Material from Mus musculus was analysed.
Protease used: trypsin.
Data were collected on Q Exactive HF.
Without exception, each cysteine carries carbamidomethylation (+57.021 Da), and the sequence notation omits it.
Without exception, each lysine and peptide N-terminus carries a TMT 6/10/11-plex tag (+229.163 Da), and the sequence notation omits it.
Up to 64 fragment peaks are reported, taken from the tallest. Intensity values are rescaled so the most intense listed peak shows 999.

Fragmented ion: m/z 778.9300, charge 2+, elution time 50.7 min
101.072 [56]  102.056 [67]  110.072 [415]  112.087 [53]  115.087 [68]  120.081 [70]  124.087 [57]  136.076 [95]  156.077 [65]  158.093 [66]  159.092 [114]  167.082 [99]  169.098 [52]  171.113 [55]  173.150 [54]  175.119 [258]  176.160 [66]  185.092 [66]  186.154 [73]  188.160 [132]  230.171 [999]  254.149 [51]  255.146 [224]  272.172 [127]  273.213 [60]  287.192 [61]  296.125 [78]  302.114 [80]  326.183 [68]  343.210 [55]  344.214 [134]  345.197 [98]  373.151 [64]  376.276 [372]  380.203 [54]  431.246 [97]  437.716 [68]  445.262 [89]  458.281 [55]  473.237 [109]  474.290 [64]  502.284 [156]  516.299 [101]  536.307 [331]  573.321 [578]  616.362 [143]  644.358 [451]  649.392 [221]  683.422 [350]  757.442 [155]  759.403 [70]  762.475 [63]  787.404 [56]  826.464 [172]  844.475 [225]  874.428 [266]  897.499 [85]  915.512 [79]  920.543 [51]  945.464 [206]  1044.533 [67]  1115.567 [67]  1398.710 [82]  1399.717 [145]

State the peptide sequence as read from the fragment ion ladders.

The precursor's neutral mass is 1555.845 Da, given m/z 778.9300 and charge 2+.

y ladder as read from the C-terminus, with water plus a proton (19.018) as the base:
y1 175.119: +156.101 = R
y2 272.172: +97.053 = P
y3 343.210: +71.038 = A
y 683.422: +340.212 = unidentified residues
Between the last y ion and the whole peptide (MH+): 873.43 = unidentified residues

b ions: N-terminus first, starting mass one proton (1.007):
b1 287.192: +286.185 = G with the terminal +229.16
b2 344.214: +57.022 = G
b3 431.246: +87.032 = S
b4 502.284: +71.038 = A
b5 573.321: +71.037 = A
b6 759.403: +186.082 = W
b7 874.428: +115.025 = D
b8 945.464: +71.036 = A
b9 1044.533: +99.069 = V
b10 1115.567: +71.034 = A

Between the cleavages of b 1115.567 and y 343.210, by the precursor mass: 99.08 = V

The peptide in the match is GGSAAWDAVAVAPR, at 1555.831 Da by calculation.

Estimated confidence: firm
Ions assigned: immonium R-NH3 at 112.087; y1-NH3 at 158.093; immonium W at 159.092; y1 at 175.119; tag ion at 230.171; y2-NH3 at 255.146; y2 at 272.172; b1 at 287.192; y3-NH3 at 326.183; y3 at 343.210; b2 at 344.214; int AWD at 373.151; b3 at 431.246; a4 at 474.290; b4 at 502.284; b5 at 573.321; y7 at 683.422; b6 at 759.403; b7 at 874.428; b8 at 945.464; b9 at 1044.533; b10 at 1115.567
Probable second peptide in the scan: NTAGAISAPSESTGTIICK, charge 3, m/z 779.43; its peaks: y1 at 376.276; b2 at 445.262; b3 at 516.299; y2 at 536.307; b5 at 644.358; y3 at 649.392; b6 at 757.442; y4 at 762.475; b7 at 844.475; b8 at 915.512; y6 at 920.543